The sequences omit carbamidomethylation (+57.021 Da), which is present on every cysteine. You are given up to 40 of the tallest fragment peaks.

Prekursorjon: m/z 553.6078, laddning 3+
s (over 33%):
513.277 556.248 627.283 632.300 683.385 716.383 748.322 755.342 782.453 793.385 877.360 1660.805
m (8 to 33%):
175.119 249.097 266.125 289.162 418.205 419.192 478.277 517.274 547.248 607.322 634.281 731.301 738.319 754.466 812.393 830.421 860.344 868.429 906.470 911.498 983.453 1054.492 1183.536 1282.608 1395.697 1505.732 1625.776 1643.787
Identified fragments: 175.119 [y1] | 289.162 [y2] | 418.205 [y3] | 513.277 [b4] | 547.248 [y4] | 634.281 [y5] | 683.385 [b6] | 731.301 [y6-NH3] | 748.322 [y6] | 782.453 [b7] | 860.344 [y7-NH3] | 877.360 [y7] | 911.498 [b8]
Sequence: RLQDIGVENSEENR (very strong, 99%)
Modifications: none | Theoretical neutral mass: 1657.8020 Da | Precursor error: -0.2 ppm | Matched intensity: 35% | Bond coverage: 9 of 13 | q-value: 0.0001 | From protein: Fructose-bisphosphate aldolase (LOC113493218, A0A7E5VF44) | Location: 71-84 | Protein's organism: Trichoplusia ni | Measured neutral mass: 1657.802 Da | Order taken from the database: R1-D4, I5-G6

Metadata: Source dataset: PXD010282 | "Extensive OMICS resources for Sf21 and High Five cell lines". The study covers Spodoptera frugiperda and Trichoplusia ni. Sample conditions: strain: High Five; material: cells; extract: tryptic peptides, high pH reversed-phase prefractionated; method: MaxQuant Andromeda peak list, HCD FTMS. Enzyme: trypsin. Where isotope peaks gave a fragment's charge, it was converted to its singly charged m/z.